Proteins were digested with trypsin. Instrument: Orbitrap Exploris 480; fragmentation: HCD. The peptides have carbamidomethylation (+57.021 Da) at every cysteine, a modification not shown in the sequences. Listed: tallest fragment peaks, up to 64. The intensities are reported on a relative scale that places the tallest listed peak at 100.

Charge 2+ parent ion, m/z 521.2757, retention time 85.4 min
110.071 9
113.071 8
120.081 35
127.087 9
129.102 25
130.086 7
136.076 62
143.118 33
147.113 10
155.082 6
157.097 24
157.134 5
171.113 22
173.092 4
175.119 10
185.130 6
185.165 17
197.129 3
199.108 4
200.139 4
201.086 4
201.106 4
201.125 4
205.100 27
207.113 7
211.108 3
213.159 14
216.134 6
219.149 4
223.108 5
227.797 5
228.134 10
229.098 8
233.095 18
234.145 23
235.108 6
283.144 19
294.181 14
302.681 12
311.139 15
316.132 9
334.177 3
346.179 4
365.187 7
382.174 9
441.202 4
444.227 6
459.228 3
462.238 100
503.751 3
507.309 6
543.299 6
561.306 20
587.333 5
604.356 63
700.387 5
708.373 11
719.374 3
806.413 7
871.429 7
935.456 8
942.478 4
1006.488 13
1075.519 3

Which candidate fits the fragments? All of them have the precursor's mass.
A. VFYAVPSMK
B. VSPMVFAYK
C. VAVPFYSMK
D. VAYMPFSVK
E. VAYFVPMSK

Option E.

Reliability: 99%
Interpreted peaks: 147.113 y1; 234.145 y2; 365.187 y3; 462.238 y4; 561.306 y5; 708.373 y6; 871.429 y7; 942.478 y8; 171.113 b2; 334.177 b3; 129.102 y1-H2O; 130.086 y1-NH3; 216.134 y2-H2O; 444.227 y4-H2O; 223.108 y4-NH3^2; 543.299 y5-H2O; 346.179 y6-NH3^2; 143.118 a2; 197.129 VP internal; 201.106 PM-CO internal; 207.113 AY-CO internal; 229.098 PM internal; 235.108 AY internal; 283.144 YF-CO internal; 311.139 YF internal; 316.132 PMS internal; 382.174 AYF internal; 120.081 F immonium; 136.076 Y immonium